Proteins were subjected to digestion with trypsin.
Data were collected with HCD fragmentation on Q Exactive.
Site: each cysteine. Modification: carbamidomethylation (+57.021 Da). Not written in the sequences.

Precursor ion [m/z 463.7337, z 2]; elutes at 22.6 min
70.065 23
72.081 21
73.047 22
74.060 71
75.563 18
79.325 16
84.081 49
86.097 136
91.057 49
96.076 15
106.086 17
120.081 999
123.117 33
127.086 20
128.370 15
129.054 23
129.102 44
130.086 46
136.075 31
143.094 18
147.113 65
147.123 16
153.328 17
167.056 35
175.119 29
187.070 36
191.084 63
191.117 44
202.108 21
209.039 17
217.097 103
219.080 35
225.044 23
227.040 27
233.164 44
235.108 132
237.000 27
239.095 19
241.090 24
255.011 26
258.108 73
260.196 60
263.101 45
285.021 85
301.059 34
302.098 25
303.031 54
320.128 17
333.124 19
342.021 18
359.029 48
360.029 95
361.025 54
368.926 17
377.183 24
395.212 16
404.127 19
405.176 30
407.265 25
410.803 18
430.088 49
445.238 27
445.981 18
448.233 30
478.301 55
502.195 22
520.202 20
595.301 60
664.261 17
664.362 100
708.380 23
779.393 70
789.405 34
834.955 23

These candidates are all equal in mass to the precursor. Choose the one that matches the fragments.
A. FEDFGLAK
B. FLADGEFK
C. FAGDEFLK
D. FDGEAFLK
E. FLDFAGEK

D
Matched ions (b and y): 2 for A, 2 for B, 5 for C, 9 for D and 2 for E.

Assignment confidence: firm
Fragment assignments: 120.081 [imm(F)] | 86.097 [imm(L/I)] | 235.108 [a2] | 664.362 [y6] | 258.108 [int(GEA)] | 779.393 [y7] | 147.113 [y1] | 260.196 [y2] | 478.301 [y4] | 84.081 [imm(K-NH3)] | 130.086 [y1-NH3] | 263.101 [b2] | 129.102 [y1-H2O] | 187.070 [int(GE)] | 405.176 [int(GEAF)] | 407.265 [y3] | 302.098 [int(DGE)] | 502.195 [b5-H2O] | 520.202 [b5] | 320.128 [b3]